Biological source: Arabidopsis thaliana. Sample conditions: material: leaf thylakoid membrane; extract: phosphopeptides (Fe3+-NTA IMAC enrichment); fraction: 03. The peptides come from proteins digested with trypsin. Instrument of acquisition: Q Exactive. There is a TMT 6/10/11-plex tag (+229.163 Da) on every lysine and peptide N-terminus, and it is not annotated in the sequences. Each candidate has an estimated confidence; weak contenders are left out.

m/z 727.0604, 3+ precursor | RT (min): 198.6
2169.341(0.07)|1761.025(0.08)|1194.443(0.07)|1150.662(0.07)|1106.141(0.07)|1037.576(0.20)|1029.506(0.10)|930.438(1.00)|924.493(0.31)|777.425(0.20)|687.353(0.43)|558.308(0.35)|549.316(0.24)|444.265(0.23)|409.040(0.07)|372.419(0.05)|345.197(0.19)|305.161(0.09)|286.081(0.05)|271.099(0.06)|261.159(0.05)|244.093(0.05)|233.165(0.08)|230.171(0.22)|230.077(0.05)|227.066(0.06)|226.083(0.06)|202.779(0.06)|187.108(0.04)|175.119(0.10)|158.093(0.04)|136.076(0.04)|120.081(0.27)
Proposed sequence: DVNEQDVLLFIDNIFR
How sure: confident
Other possibilities: none
Chemical formula: C96[13C]4H156N23[15N]O30; Mass error: +3.2 ppm; Explained intensity: 86%; Taxon: Arabidopsis thaliana; Order not shown by the fragments: Q5-D6, I11-D12, N13-F15
Annotation:
  120.081 immonium F
  158.093 y1-NH3
  175.119 y1
  226.083 int. NE-H2O
  230.077 int. DN
  230.171 tag ion
  233.165 int. LF-CO
  244.093 int. NE
  261.159 int. LF
  305.161 y2-NH3
  345.197 b1
  444.265 b2
  549.316 y4
  558.308 b3
  687.353 b4
  777.425 y6
  924.493 y7
  930.438 b6
  1029.506 b7
  1037.576 y8
  1150.662 y9